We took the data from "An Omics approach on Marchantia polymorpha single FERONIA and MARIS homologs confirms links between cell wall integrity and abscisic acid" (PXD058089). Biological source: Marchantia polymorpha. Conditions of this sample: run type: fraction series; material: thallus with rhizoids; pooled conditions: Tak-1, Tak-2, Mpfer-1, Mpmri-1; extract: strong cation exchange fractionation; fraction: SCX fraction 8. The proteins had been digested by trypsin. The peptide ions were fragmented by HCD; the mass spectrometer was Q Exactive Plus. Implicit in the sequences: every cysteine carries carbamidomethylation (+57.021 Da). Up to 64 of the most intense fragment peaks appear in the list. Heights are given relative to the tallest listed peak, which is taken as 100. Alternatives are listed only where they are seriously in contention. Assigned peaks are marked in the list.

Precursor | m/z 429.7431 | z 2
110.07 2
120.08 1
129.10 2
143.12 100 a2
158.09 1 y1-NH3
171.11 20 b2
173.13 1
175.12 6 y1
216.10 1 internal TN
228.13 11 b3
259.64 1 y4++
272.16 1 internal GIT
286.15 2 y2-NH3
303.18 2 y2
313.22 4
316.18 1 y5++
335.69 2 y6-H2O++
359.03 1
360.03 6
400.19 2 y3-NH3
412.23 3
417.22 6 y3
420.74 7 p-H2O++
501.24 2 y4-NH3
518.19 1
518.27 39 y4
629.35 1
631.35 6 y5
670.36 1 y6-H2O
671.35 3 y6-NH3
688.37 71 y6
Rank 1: GIGITNQR, 99%
PTMs: none; Theoretical neutral mass: 857.4719 Da; Mass error: -0.3 ppm; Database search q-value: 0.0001; Observed mass: 857.472 Da; Residues the ladder does not order: G1-I2